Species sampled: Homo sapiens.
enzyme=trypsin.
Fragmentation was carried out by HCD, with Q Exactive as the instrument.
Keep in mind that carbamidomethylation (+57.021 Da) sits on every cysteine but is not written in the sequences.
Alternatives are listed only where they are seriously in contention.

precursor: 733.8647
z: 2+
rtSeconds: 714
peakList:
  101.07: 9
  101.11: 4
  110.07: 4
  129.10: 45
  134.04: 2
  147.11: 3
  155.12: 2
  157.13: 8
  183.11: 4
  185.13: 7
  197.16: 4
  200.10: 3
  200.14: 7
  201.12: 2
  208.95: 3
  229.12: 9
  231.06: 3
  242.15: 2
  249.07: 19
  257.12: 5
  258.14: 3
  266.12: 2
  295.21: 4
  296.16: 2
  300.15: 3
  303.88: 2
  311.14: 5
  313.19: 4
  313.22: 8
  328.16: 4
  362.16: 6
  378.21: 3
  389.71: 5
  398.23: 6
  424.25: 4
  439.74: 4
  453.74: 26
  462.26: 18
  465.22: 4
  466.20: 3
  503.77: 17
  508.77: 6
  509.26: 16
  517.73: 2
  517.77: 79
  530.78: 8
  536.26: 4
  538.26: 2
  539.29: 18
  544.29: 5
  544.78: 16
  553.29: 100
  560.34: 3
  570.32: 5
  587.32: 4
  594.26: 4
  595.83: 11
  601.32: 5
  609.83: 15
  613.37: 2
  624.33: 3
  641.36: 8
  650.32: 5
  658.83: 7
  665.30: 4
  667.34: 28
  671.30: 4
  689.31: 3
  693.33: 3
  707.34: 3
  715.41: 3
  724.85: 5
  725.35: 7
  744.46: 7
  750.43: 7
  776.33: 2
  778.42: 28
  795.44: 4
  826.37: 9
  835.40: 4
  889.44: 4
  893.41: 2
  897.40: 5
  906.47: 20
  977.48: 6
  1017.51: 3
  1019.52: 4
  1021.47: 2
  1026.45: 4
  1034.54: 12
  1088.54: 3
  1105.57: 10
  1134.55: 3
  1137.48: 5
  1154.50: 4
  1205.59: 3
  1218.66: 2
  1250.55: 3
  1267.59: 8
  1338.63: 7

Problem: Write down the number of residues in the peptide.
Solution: Residue count: 13.

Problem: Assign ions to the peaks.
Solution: b10²⁺ (553.29), b9²⁺ (517.77), b12²⁺ (667.34), b7 (778.42), b8²⁺ (453.74), b8 (906.47), y2 (249.07), b9-NH3²⁺ (509.26), b10-NH3²⁺ (544.78), b11²⁺ (609.83), b9 (1034.54), b10 (1105.57), y7 (826.37), int. LD (229.12), imm. Q (101.07), b6 (641.36), y11 (1267.59), b3 (313.22), int. AL-CO (157.13), parent-NH3²⁺ (725.35), b12-NH3²⁺ (658.83), y12 (1338.63), b2 (200.14), a7 (750.43), int. AL (185.13), b9-H2O²⁺ (508.77), y3 (362.16), b10-H2O²⁺ (544.29), y8 (897.40), parent-H2O²⁺ (724.85), b11-NH3²⁺ (601.32), b7²⁺ (389.71), y10-NH3 (1137.48), b5 (570.32), int. QQ (257.12), y10 (1154.50), int. QQA (328.16), b8-NH3 (889.44), b4-NH3 (424.25), int. ALQ (313.19), a1 (101.11), imm. H (110.07), y9 (1026.45), y6-H2O (671.30), int. AHQQ (465.22), b2-NH3 (183.11), b3-H2O (295.21), int. ALD (300.15), y2-H2O (231.06), b6-NH3 (624.33), b10-NH3 (1088.54), y6 (689.31), int. QEAH (466.20), b9-NH3 (1017.51), y11-NH3 (1250.55), int. QA (200.10), y1 (134.04), a6 (613.37), int. LD-CO (201.12), int. HQ (266.12), int. LQ (242.15), b11 (1218.66)

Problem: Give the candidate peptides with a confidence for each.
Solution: KALQEAHQQALDD
Est. probability: 99%

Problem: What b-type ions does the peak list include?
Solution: b2, b3, b5, b6, b7, b8, b9, b10, b11 and b12.

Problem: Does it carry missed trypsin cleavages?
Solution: No cut occurred after K1, so the count is 1.

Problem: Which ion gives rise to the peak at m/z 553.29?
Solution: Peak m/z 553.29 -> b10²⁺: the first 10 residues (KALQEAHQQA), charge 2+.

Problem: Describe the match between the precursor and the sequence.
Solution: Referenced to the computed m/z of 733.8653, the error is -0.9 ppm.